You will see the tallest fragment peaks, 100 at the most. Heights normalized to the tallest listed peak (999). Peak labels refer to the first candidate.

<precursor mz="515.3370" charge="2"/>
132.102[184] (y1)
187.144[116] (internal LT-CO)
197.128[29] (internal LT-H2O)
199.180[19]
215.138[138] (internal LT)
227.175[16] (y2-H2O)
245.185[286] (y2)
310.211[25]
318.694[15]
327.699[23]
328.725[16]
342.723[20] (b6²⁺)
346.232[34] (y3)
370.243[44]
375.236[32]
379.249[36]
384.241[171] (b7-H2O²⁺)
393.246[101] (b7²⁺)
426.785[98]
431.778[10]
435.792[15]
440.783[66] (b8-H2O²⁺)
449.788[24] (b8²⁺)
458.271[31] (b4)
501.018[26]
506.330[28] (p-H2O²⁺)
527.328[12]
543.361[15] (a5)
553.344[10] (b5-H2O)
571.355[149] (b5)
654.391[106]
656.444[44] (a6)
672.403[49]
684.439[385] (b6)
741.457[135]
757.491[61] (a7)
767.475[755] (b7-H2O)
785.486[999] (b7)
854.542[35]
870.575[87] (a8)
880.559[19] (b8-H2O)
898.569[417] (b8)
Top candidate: SRLTLLTLL
Chance of being right: 99%
Calculated monoisotopic mass: 1028.6594 Da | Intensity explained: 86% | Bond coverage: 5 of 8 | Protein: Plasma protease C1 inhibitor (SERPING1, P05155) | Residues: 3-11 | Measured neutral mass: 1028.659 Da | Residues the ladder does not order: S1-T4

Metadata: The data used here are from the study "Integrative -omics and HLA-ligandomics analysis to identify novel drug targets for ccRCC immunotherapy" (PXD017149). This sample is of Homo sapiens origin. HLA ligandomics of clear cell renal cell carcinoma tumors, paired non-tumor kidney tissue and benign tissues was used to find tumor-exclusive HLA-presented peptides. These were intersected with ccRCC-enriched pathway genes from transcriptomics to propose immunotherapy targets. HLA class I (W6/32) and class II (Tü39, L243) peptide complexes immunoaffinity purified from tissue; peptides analysed by reversed-phase nanoLC-MS/MS on LTQ Orbitrap, five technical replicates per sample; Proteome Discoverer search, unspecific cleavage, 5% FDR. The sample: material: tumor tissue; clinical group: clear cell renal cell carcinoma; extract: HLA class I peptides (W6/32 immunoprecipitation). Protease digestion: not performed. These are HCD spectra acquired on LTQ Orbitrap.